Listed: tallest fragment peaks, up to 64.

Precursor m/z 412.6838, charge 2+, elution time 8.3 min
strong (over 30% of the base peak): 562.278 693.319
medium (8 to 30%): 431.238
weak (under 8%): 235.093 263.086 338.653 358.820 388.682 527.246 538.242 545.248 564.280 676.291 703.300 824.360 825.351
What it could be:
* MMMQAGR - 98%
Modified residues: none; Precursor error: +3.3 ppm; Explained intensity: 93%; Bond coverage: 3 of 6; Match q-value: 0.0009; Organism: Phytophthora nicotianae
Peak identities:
y(5) 562.278
y(6) 693.319
y(4) 431.238
prec 824.360
y(6)-NH3 676.291
a(2) 235.093
y(5)-NH3 545.248
b(2) 263.086
y(6)-NH3^2 338.653

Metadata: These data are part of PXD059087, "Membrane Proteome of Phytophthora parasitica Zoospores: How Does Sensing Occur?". Organism: Phytophthora nicotianae. The proteins underwent trypsin digestion. Tandem mass spectra were obtained on timsTOF Pro.